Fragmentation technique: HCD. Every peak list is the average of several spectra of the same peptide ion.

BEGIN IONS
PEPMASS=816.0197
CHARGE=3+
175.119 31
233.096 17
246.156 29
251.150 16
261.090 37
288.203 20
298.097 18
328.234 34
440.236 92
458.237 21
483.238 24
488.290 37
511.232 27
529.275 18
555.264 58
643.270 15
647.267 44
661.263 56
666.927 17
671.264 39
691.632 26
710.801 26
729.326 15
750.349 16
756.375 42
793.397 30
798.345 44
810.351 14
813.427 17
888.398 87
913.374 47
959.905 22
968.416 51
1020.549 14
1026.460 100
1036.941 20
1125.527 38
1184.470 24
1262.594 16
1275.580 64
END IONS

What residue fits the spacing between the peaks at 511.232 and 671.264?
Subtraction gives 160.032, which matches the residue mass of cysteine (C) with carbamidomethylation (160.031).

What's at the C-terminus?
Arginine (R).

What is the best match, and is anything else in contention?
MELHC[Carbamidomethyl]PQC[Carbamidomethyl]QHVLDQDN[Deamidated]GHAR (0.99)

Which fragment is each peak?
175.119 y1 +R | 246.156 y2 +A | 440.236 y4 +GH | 555.264 y5 +N[Deamidated] | 798.345 y7 +QD | 913.374 y8 +D | 1026.460 y9 +L | 1125.527 y10 +V | 1262.594 y11 +H | 888.398 y15++ | 968.416 y16++ +C[Carbamidomethyl] | 1036.941 y17++ +H | 691.632 y17+++ | 729.326 y18+++ +L | 261.090 b2 +ME | 511.232 b4 +LH | 671.264 b5 +C[Carbamidomethyl] | 1184.470 b9 | 661.263 b10++ +H | 710.801 b11++ +V | 959.905 y16-NH3++ | 233.096 a2 | 483.238 a4 | 643.270 a5 | 810.351 p-NH3+++ | 251.150 int LH | 298.097 int HC[Carbamidomethyl]